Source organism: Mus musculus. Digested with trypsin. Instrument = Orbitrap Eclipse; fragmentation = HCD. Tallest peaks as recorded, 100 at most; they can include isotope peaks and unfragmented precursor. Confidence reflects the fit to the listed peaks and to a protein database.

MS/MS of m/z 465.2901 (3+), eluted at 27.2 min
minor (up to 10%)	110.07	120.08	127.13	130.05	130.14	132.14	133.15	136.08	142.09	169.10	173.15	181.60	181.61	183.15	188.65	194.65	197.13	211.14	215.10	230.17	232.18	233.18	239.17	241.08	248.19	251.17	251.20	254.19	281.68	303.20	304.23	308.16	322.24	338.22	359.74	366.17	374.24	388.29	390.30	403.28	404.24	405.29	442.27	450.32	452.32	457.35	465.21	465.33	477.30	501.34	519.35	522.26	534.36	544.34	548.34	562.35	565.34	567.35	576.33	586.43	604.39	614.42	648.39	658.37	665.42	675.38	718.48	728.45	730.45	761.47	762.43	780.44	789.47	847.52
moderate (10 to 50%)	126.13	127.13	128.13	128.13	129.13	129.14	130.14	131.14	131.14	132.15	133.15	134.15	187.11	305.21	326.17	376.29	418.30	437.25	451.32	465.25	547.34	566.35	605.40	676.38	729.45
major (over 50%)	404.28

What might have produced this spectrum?
  [TMTpro]-VPIDVDK[TMTpro]	confident

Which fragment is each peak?
126.13 (tag reporter), 127.13 (tag reporter), 127.13 (tag reporter), 128.13 (tag reporter), 128.13 (tag reporter), 129.13 (tag reporter), 129.14 (tag reporter), 130.14 (tag reporter), 130.14 (tag reporter), 131.14 (tag reporter), 131.14 (tag reporter), 132.14 (tag reporter), 132.15 (tag reporter), 133.15 (tag reporter), 133.15 (tag reporter), 134.15 (tag reporter), 183.15 (PI-CO internal), 187.11 (DV-CO internal), 211.14 (PI internal), 215.10 (DV internal), 305.21 (intact tag), 326.17 (PID internal), 376.29 (a1), 404.28 (b1), 405.29 (b1 isotope), 451.32 (y1), 452.32 (y1 isotope), 501.34 (b2), 548.34 (y2-H2O), 566.35 (y2), 567.35 (y2 isotope), 586.43 (a3), 614.42 (b3), 648.39 (y3-NH3), 665.42 (y3), 729.45 (b4), 730.45 (b4 isotope), 762.43 (y4-H2O), 780.44 (y4)